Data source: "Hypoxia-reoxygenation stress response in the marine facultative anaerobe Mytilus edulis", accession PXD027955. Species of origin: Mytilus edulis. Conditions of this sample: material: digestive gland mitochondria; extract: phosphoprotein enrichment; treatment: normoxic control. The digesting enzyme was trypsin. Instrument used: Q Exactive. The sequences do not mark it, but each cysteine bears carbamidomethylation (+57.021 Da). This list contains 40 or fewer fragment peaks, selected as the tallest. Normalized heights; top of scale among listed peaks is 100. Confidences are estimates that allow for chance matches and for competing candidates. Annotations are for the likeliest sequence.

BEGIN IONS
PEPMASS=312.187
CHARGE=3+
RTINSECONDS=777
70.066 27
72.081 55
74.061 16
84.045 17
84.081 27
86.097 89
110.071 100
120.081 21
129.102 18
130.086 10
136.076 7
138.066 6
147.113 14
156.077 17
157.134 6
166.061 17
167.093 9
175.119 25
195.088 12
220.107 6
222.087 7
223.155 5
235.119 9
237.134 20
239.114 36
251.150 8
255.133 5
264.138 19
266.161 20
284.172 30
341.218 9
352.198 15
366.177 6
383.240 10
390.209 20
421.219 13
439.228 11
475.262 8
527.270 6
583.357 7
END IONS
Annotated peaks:
147.113 → y1+ +K
74.061 → y1++
284.172 → y2+ +H
383.240 → y3+ +V
583.357 → y5+ +SL
239.114 → b2+ +TH
352.198 → b3+ +L
439.228 → b4+ +S
129.102 → y1-H2O+
130.086 → y1-NH3+
266.161 → y2-H2O+
421.219 → b4-H2O+
223.155 → HL-CO internal
237.134 → VH internal
251.150 → HL internal
72.081 → imm(V)
84.081 → imm(K-NH3)
86.097 → imm(L/I)
110.071 → imm(H)
Proposed peptides:
- THLSLVHK [99%]
Explained intensity: 66%
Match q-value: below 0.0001